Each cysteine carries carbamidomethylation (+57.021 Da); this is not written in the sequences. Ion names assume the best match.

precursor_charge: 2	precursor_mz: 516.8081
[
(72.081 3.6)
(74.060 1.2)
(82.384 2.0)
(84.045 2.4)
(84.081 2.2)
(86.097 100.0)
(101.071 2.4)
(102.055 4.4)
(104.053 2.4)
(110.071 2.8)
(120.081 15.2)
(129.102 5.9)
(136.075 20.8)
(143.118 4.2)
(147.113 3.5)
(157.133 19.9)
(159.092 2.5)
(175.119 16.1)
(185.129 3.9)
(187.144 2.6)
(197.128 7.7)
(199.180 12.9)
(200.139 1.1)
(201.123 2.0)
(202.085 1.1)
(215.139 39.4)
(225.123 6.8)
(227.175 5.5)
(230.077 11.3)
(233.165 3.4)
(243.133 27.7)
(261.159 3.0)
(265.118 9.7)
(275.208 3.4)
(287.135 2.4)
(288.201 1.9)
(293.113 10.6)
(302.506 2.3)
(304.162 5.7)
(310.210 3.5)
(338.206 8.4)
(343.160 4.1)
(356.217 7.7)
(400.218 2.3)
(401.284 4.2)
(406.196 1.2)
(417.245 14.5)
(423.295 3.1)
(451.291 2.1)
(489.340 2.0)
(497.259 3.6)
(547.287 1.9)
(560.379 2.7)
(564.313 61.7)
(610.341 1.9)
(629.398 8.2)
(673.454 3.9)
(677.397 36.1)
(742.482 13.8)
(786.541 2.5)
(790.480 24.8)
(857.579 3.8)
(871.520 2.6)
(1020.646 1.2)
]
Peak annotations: y1 (175.119), y2 (304.162), y3 (417.245), y4 (564.313), y5 (677.397), y6 (790.480), b2 (243.133), b3 (356.217), y2-NH3 (287.135), y3-NH3 (400.218), y4-NH3 (547.287), b2-H2O (225.123), b3-H2O (338.206), b4-H2O (451.291), a1 (102.055), a2 (215.139), int. LL-CO (199.180), int. LL (227.175), int. IF-CO (233.165), int. IF (261.159), immonium E-H2O (84.045), immonium L/I (86.097), immonium F (120.081)
Plausible peptides:
  ELLIFLER: 0.99
Elemental formula: C49H81N11O13
Theoretical neutral mass: 1031.6015 Da
Precursor mass error: +0.1 ppm
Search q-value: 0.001
Precursor neutral mass: 1031.602 Da
Order not fixed by the main ion series: E1-L2
Looks chimeric with: YELIDILR, charge 2, m/z 517.80; its peaks: y2 (288.201), b2 (293.113), y3 (401.284), b3 (406.196), y5 (629.398), y6 (742.482), y7 (871.520)

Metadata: Organism of origin: Nasonia vitripennis. Proteins were proteolysed with trypsin. MS instrument: Q Exactive HF.